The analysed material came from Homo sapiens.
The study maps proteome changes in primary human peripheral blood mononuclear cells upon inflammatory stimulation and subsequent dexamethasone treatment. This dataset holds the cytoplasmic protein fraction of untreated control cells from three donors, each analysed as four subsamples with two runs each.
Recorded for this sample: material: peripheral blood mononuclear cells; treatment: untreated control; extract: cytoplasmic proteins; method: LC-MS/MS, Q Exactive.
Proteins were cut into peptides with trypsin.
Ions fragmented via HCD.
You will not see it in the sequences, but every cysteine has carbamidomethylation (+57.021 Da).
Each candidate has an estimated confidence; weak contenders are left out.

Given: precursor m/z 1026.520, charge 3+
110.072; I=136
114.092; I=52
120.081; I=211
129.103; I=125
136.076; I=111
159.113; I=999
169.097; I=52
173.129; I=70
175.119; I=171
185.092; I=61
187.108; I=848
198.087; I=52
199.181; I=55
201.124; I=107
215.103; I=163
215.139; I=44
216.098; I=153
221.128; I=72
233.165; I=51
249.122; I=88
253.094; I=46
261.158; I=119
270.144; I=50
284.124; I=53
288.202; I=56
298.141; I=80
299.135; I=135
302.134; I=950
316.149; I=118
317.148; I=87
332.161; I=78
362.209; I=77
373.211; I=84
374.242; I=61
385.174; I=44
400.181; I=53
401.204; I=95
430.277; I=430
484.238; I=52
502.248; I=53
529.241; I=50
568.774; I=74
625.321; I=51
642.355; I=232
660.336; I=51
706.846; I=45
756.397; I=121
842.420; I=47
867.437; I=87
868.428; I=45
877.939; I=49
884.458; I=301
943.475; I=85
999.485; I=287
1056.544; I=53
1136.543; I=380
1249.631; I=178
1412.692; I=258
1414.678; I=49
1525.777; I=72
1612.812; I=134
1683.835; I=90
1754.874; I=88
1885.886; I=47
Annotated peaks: 110.072 imm(H), 120.081 imm(F), 136.076 imm(Y), 159.113 a2+, 169.097 b2-H2O+, 173.129 internal VT-CO, 175.119 y1+, 187.108 b2+, 198.087 internal TN-H2O, 201.124 internal VT, 215.103 internal VD, 216.098 internal TN, 221.128 internal TF-CO, 233.165 internal FL-CO, 249.122 internal TF, 253.094 internal HD, 261.158 internal FL, 284.124 b3-H2O+, 288.202 y2+, 298.141 internal DVT-H2O, 299.135 internal TNT-H2O, 302.134 b3+, 316.149 internal DVT, 317.148 internal TNT, 362.209 internal TFL, 373.211 a4+, 374.242 internal FLL, 401.204 b4+, 430.277 y4+, 484.238 b5-H2O+, 502.248 b5+, 529.241 internal YLHD, 568.774 y10++, 625.321 y11++, 642.355 y6+, 706.846 y12++, 756.397 y7+, 842.420 y15++, 867.437 y8-NH3+, 877.939 y16++, 884.458 y8+, 943.475 y17++, 999.485 y9+, 1056.544 y19++, 1136.543 y10+, 1249.631 y11+, 1412.692 y12+, 1525.777 y13+, 1612.812 y14+, 1683.835 y15+, 1754.874 y16+, 1885.886 y17+
Potential peptides:
- SVDVTNTTFLLMAASIYLHDQNPDAALR via the M+1 peak - 90%
Modifications: none
Backbone bonds with an ion: 20 of 27
Source protein: Coatomer subunit epsilon (COPE, O14579)
Location: 111-138
Protein's organism: Homo sapiens
Measured neutral mass: 3076.538 Da (M+1 peak)